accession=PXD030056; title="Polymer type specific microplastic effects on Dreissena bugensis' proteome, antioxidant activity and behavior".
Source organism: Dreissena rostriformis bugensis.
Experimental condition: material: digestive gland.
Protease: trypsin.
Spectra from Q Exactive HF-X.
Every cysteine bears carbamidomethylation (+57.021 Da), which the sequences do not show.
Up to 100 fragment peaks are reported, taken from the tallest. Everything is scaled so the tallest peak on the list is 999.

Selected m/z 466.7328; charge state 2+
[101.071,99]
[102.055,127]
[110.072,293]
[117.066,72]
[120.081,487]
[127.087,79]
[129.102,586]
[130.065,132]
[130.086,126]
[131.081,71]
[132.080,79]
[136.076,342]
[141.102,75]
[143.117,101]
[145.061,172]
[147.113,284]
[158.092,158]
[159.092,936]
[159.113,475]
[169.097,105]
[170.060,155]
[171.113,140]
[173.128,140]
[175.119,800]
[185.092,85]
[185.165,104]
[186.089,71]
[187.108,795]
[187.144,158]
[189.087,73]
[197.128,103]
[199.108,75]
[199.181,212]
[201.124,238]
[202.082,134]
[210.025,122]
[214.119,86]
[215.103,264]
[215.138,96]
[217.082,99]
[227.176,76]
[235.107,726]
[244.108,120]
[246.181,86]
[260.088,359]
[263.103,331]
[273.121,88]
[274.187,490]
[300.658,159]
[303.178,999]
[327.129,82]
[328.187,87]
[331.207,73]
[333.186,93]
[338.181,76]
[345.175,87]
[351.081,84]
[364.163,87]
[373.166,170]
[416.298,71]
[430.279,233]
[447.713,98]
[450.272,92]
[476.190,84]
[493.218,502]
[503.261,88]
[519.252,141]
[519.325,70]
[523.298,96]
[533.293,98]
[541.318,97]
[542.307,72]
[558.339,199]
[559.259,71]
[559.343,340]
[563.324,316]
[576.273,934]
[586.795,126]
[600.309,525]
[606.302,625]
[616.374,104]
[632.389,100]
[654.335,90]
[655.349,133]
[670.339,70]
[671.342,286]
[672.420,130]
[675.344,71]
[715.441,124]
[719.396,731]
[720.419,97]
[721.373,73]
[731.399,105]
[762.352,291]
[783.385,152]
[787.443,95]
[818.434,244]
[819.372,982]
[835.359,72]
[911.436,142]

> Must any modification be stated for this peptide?
Negative.

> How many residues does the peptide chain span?
Residues: 8.

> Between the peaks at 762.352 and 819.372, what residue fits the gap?
That is a gap of 57.020, so it matches glycine (G) (residue mass 57.021).

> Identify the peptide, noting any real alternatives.
IGWGTDQR (99%)

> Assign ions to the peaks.
101.07  imm. Q
143.12  a2
158.09  y1-NH3
159.09  imm. W
171.11  b2
175.12  y1
303.18  y2
373.17  y6-NH3++
519.25  y4
576.27  y5
762.35  y6
819.37  y7

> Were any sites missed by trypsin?
None present.

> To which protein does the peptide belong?
Immediate early response 3-interacting protein 1 (DPMN_110658, A0A9D4KD84, Dreissena polymorpha), residues 31 to 38.

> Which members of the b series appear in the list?
b2.

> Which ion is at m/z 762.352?
You are looking at y6 at m/z 762.352, which corresponds to the last 6 residues (WGTDQR), charge 1+.